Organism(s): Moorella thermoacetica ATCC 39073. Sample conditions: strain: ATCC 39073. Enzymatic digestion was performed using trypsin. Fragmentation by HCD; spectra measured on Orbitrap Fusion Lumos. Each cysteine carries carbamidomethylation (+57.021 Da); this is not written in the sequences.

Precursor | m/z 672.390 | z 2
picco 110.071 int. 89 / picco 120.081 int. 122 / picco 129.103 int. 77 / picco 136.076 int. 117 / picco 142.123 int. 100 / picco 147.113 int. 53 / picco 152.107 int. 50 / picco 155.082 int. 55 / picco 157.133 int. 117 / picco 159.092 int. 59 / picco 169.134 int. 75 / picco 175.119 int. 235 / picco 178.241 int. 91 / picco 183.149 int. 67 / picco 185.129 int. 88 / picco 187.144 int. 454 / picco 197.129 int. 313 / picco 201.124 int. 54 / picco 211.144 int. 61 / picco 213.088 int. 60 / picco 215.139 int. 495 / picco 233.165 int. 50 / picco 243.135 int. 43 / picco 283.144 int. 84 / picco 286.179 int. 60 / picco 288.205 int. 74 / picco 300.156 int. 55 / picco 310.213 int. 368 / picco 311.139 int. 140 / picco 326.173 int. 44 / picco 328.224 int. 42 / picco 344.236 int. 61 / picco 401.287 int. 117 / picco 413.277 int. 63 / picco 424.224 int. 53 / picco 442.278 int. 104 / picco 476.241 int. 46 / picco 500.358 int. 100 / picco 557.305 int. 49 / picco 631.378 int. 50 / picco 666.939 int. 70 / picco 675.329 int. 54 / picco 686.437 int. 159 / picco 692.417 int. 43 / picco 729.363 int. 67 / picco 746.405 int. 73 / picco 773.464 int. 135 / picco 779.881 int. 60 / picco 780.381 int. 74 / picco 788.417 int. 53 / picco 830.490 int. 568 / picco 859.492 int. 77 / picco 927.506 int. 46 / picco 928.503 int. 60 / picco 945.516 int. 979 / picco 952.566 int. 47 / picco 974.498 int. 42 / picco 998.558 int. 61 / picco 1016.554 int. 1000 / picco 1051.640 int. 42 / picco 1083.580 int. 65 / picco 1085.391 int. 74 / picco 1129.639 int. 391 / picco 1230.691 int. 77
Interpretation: LTLADGSWVLLR
Certainty: almost certain, 99%
Modified residues: none; Chemical formula: C62H102N16O17; Backbone bonds with an ion: 11 of 11; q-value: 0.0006; Order not fixed by the main ion series: none
Marked peaks: internal-LA-CO = 157.133, Imm-W = 159.092, y1 = 175.119, internal-LA = 185.129, a2 = 187.144, b2-H2O = 197.129, b2 = 215.139, internal-TLA = 286.179, y2 = 288.205, internal-LAD = 300.156, b3-H2O = 310.213, b3 = 328.224, y3 = 401.287, y4 = 500.358, y5 = 686.437, y6 = 773.464, y7 = 830.490, y8-H2O = 927.506, y8 = 945.516, y9 = 1016.554, y10 = 1129.639, y11 = 1230.691